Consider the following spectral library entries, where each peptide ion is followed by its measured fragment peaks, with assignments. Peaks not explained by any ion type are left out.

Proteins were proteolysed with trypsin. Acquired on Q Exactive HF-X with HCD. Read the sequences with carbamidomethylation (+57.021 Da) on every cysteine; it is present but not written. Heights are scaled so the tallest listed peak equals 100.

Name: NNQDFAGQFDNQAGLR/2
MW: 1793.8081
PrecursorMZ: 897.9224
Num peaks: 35
101.072 10 imm. Q
120.082 11 imm. F
175.122 22 y1
212.069 14 b2-NH3
229.097 28 b2
243.112 6 internal NQ
244.096 8 internal QD
288.207 7 y2
340.129 19 b3-NH3
345.229 25 y3
357.154 18 b3
391.165 6 internal QDF
416.268 20 y4
455.160 21 b4-NH3
472.185 25 b4
544.331 8 y5
591.258 5 a5
602.231 10 b5-NH3
619.253 8 b5
658.373 27 y6
673.265 12 b6-NH3
690.290 6 b6
773.401 28 y7
774.873 6 y14-H2O(2+)
889.414 7 precursor-NH3(2+)
920.469 49 y8
1031.509 5 y9-NH3
1048.533 17 y9
1088.529 8 y10-NH3
1105.552 100 y10
1159.565 5 y11-NH3
1176.592 64 y11
1323.662 32 y12
1438.687 31 y13
1566.752 5 y14
How sure: 99%

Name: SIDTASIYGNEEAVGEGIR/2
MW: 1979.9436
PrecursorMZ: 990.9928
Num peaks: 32
173.131 18 a2
175.122 8 y1
201.126 11 b2
217.085 8 internal DT
242.118 5 internal TAS-H2O
260.129 3 internal TAS
270.113 6 internal DTA-H2O
288.123 3 internal DTA
316.155 12 b3
345.228 15 y3
375.158 6 internal DTAS
399.191 8 b4-H2O
417.204 10 b4
444.177 3 internal NEEA
460.247 3 a5
470.231 26 b5-H2O
474.276 4 y4
488.241 11 b5
531.296 38 y5
557.265 22 b6-H2O
575.274 9 b6
630.368 11 y6
670.352 9 b7-H2O
701.404 14 y7
830.447 12 y8
959.488 11 y9
1073.532 13 y10
1130.558 72 y11
1276.606 3 y12-NH3
1293.626 100 y12
1406.712 17 y13
1493.740 33 y14
How sure: 99%

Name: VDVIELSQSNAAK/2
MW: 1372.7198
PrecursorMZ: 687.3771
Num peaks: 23
101.073 11 imm. Q
129.104 19 y1-H2O
147.115 23 y1
187.110 12 a2
201.126 22 y2-NH3
215.106 51 b2
218.153 9 y2
286.179 14 a3
289.190 10 y3
314.175 100 b3
328.191 12 internal DVI
342.208 10 internal VIE
403.237 12 y4
457.235 24 internal DVIE
490.268 21 y5
556.308 13 b5
618.330 15 y6
705.362 70 y7
818.447 59 y8
929.481 14 y9-H2O
930.472 9 y9-NH3
947.491 91 y9
1060.579 40 y10
How sure: 99%

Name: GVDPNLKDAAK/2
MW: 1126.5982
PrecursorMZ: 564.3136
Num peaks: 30
129.104 63 a2
130.088 10 y1-NH3
147.115 21 y1
157.099 31 b2
212.106 10 internal PN
215.106 3 internal VD
218.153 5 y2
258.112 5 internal DAA
272.128 14 b3
289.193 10 y3
325.191 4 internal PNL
380.228 4 y7(2+)
404.218 5 y4
419.746 3 y8-H2O(2+)
420.242 7 y8-NH3(2+)
428.754 100 y8(2+)
453.286 2 internal PNLK
477.261 3 y9-H2O(2+)
477.755 3 y9-NH3(2+)
486.268 23 y9(2+)
532.319 8 y5
568.318 6 a6
596.312 3 b6
639.351 3 internal PNLKDA
645.404 8 y6
759.444 8 y7
839.445 5 b8
856.500 37 y8
971.527 16 y9
981.504 4 b10
How sure: 99%

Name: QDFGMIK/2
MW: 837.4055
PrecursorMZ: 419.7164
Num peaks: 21
101.073 13 a1
104.055 10 imm. M
120.083 100 imm. F
129.104 71 y1-H2O
130.088 32 y1-NH3
147.115 53 y1
226.085 6 b2-H2O
227.069 8 b2-NH3
260.200 28 y2
298.171 7 y5(2+)
320.128 4 internal DFG
336.142 7 internal FGM
374.139 10 b3-NH3
391.244 7 y3
410.711 28 precursor-H2O(2+)
430.178 12 b4-H2O
431.162 23 b4-NH3
448.265 44 y4
561.220 20 b5-H2O
595.338 16 y5
710.363 7 y6
How sure: 99%